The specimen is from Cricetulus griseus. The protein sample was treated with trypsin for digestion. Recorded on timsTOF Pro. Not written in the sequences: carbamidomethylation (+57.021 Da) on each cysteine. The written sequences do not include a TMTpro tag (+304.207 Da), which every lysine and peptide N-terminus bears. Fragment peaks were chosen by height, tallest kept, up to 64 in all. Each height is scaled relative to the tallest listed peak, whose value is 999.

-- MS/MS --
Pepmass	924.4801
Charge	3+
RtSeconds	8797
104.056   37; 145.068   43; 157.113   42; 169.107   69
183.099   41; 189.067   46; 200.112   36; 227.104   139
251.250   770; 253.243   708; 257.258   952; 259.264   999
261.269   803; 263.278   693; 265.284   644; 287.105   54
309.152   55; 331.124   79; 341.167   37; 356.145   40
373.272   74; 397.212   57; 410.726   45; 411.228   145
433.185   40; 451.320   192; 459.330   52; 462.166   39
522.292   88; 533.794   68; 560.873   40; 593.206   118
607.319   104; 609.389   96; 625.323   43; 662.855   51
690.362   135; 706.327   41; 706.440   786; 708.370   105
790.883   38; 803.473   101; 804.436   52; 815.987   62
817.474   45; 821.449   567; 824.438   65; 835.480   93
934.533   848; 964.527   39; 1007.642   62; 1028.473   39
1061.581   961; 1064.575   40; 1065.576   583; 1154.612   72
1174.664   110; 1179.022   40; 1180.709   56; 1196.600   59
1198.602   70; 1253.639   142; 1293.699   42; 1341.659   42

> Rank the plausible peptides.
NGMTILMMGSADALPEEPSAK, 99%

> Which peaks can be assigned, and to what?
1061.581 -> y7, 934.533 -> b6, 706.440 -> y4, 1065.576 -> b7, 821.449 -> b5, 451.320 -> y1, 1253.639 -> b9, 690.362 -> b4-18, 1174.664 -> y8, 708.370 -> b4, 607.319 -> b3, 609.389 -> y3, 835.480 -> y5, 522.292 -> y7-18^2, 331.124 -> internal GSAD, 817.474 -> y5-18, 356.145 -> internal PEE, 964.527 -> y6

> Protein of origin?
Rho-associated protein kinase 1 (H671_2g6399, A0A061IHR2), residues 1470 to 1490 (shared; other genes: 3).

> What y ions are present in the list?
y1, y3, y4, y5, y6, y7 and y8.